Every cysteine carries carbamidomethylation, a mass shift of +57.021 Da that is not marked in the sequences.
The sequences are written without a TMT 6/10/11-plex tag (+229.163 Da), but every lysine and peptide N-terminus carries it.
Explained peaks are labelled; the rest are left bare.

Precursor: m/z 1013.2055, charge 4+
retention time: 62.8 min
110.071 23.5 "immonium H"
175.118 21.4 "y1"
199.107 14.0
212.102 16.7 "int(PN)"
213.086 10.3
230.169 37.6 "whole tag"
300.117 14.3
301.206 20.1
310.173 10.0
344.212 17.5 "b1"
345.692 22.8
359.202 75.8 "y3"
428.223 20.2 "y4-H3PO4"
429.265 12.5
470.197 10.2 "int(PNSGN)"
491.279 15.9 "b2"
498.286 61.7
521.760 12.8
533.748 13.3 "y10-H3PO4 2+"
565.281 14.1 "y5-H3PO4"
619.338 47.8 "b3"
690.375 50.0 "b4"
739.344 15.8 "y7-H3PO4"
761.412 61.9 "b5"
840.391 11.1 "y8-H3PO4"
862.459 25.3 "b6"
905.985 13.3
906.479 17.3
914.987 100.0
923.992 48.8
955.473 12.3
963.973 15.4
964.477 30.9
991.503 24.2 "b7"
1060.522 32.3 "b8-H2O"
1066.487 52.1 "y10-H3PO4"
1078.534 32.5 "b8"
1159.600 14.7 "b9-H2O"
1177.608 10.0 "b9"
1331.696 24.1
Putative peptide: NFQAATESVPNSGNIHN(+0.98)GSLEQTEEPETSSHS(+79.97)PSR at M+1 (confidence 45%); NFQAATESVPNSGNIHNGSLEQTEEPETSSHS(+79.97)PSR at M+2 (confidence 20%); NFQAATESVPNSGN(+0.98)IHNGSLEQTEEPETSSHS(+79.97)PSR at M+1 (confidence 10%); NFQAATESVPN(+0.98)SGNIHNGSLEQTEEPETSSHS(+79.97)PSR at M+1 (confidence 10%)
Protein: Protein FAM193A (FAM193A, P78312); Position in protein: 954-988; Taxon: Homo sapiens

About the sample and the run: Taxon: Homo sapiens. Cleavage enzyme: trypsin. MS instrument: Q Exactive.